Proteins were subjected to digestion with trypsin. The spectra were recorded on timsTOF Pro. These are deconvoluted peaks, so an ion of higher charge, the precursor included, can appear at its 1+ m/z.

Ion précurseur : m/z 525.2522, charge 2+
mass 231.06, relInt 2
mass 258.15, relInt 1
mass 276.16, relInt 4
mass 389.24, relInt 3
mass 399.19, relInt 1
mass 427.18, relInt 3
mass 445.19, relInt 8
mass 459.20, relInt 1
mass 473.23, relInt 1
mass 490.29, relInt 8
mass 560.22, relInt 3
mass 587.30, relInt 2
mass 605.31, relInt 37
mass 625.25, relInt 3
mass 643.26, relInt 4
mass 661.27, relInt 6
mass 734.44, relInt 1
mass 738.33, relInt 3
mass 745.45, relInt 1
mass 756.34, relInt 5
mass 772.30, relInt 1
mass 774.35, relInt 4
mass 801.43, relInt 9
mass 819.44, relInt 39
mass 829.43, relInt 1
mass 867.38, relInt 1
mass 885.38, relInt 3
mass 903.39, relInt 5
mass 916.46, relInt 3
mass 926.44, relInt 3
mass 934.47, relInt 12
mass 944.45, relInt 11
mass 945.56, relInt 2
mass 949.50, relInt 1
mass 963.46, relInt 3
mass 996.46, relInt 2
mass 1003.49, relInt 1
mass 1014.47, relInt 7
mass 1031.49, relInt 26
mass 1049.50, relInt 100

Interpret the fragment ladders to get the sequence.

In neutral form, the 2+ precursor at m/z 525.2522 has a mass of 1048.490 Da.

The y series is read from the C-terminus and starts from water plus a proton (19.018):
y2 276.16: +257.14 = a gap, perhaps E + K, or R + T
y3 389.24: +113.08 = L/I
y4 490.29: +101.05 = T
y5 605.31: +115.02 = D
y(n) 819.44: +214.13 = a gap, perhaps L/I + T
y(n) 934.47: +115.03 = D
Last y ion to MH+: 115.03 = D

b-ion series, N-terminus onward, starting at 1.007 (a proton):
b2 231.06: +230.05 = a gap consistent with D + D
b(n) 445.19: +214.13 = a gap, perhaps L/I + T
b(n) 560.22: +115.03 = D
b(n) 661.27: +101.05 = T
b(n) 774.35: +113.08 = L/I
b(n) 903.39: +129.04 = E
End of the b ladder to MH+ - H2O: 128.10 = K

Partial sequence: DD[gap 214.13]DTLEK. Read L as L or I.

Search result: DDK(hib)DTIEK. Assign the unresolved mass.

- K(hib): calculated 214.132, observed 214.13
Whole peptide: calculated 1048.492 Da, measured 1048.490.

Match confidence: probable
Annotation: 231.06 b2, 258.15 y2-H2O, 276.16 y2, 389.24 y3, 427.18 b3-H2O, 445.19 b3, 459.20 int DTIE, 490.29 y4, 560.22 b4, 587.30 y5-H2O, 605.31 y5, 643.26 b5-H2O, 661.27 b5, 756.34 b6-H2O, 774.35 b6, 801.43 y6-H2O, 819.44 y6, 885.38 b7-H2O, 903.39 b7, 916.46 y7-H2O, 934.47 y7, 1049.50 precursor